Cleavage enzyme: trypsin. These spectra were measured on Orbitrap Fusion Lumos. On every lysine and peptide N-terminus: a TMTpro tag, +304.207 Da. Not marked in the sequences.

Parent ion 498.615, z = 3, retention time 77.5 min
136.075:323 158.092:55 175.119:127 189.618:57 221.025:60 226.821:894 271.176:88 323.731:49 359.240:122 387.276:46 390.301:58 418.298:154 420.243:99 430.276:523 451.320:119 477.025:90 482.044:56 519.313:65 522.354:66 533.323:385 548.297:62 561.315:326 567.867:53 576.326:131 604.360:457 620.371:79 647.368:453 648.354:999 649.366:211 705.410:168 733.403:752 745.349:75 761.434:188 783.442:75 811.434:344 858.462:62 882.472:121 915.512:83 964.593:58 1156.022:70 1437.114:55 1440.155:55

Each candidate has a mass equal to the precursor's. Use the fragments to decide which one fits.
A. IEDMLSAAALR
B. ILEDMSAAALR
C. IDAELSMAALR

C, namely IDAELSMAALR.

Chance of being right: 99%
Peak identities:
ion	m/z
y(1)-NH3	158.092
y(1)	175.119
y(2)-NH3	271.176
y(3)	359.240
a(1)	390.301
b(1)	418.298
y(4)	430.276
b(2)	533.323
y(5)	561.315
b(3)	604.360
y(6)	648.354
a(4)	705.410
b(4)	733.403
y(7)	761.434
b(6)-H2O	915.512